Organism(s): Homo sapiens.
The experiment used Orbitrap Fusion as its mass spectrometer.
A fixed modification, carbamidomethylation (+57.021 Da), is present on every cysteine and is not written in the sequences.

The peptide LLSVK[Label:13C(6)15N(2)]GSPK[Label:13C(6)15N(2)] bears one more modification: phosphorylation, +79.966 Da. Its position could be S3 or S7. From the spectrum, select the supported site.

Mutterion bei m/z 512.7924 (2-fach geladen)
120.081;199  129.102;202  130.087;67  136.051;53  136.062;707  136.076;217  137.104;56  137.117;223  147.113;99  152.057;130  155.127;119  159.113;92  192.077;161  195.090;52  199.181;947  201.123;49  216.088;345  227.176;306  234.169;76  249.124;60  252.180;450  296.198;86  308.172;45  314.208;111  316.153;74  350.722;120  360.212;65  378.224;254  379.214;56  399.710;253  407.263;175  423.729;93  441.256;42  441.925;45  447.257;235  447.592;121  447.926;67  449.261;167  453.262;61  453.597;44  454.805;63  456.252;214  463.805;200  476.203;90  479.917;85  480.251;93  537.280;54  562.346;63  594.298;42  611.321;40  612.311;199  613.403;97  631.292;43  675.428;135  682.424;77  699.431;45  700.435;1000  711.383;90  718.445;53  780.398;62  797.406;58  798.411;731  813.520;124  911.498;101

With the modification on S7 there is a fit to b3 at 314.208, y4 at 476.203 and y6 at 711.383; with it on S3 there is not. The site turns out to be S7: LLSVK[Label:13C(6)15N(2)]GS[Phospho]PK[Label:13C(6)15N(2)].

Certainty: 99%
Matched peaks: 700.435 -> y7-98, 199.181 -> a2, 798.411 -> y7, 252.180 -> y2, 227.176 -> b2, 378.224 -> y4-98, 399.710 -> y7^2, 137.117 -> y1-18, 456.252 -> y8^2, 463.805 -> prec-98^2, 612.311 -> y5, 407.263 -> y8-98^2, 675.428 -> b7-98, 813.520 -> y8-98, 350.722 -> y7-98^2, 155.127 -> y1, 314.208 -> b3, 911.498 -> y8, 613.403 -> y6-98, 711.383 -> y6, 476.203 -> y4, 296.198 -> b3-18, 234.169 -> y2-18, 780.398 -> y7-18, 201.123 -> internal LS, 594.298 -> y5-18